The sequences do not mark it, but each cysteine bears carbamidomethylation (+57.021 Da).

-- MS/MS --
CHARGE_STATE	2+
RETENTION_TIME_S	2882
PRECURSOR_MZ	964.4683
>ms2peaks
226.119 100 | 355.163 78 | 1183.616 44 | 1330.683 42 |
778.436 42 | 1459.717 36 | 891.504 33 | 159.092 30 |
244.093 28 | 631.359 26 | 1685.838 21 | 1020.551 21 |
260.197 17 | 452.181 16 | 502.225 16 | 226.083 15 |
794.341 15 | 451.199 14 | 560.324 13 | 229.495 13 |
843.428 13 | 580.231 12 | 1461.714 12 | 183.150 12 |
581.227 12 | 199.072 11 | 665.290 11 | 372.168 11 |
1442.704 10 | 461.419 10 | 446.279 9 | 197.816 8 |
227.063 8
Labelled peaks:
260.197	y(2) +LK
446.279	y(3) +W
560.324	y(4) +N
631.359	y(5) +A
778.436	y(6) +F
891.504	y(7) +I
1020.551	y(8) +E
1183.616	y(9) +Y
1330.683	y(10) +F
1459.717	y(11) +E
244.093	b(2) +EN
1442.704	y(11)-NH3
226.083	b(2)-H2O
227.063	b(2)-NH3
451.199	b(4)-H2O
452.181	b(4)-NH3
580.231	b(5)-H2O
581.227	b(5)-NH3
226.119	PQ internal
355.163	PQE internal
372.168	ANW internal
665.290	PQEFY internal
794.341	PQEFYE internal
159.092	imm W
Interpretation: ENPQEFYEIFANWLK
How sure: 99%
Calculated mass: 1926.9152 Da
Matched intensity: 85%
Cleavages seen: 11 of 14
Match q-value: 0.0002
Precursor neutral mass: 1926.922 Da
Order not shown by the fragments: E1-N2, P3-Q4, L14-K15

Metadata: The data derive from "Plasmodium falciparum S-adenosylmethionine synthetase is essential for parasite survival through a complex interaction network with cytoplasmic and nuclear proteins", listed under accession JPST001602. Sample conditions: organism: Plasmodium falciparum; strain: NF54; extract: streptavidin pull-down of biotinylated proteins; method: nanoLC-MS/MS Orbitrap Exploris 480 DDA positive mode. Digestion was done with trypsin. Fragmentation: HCD.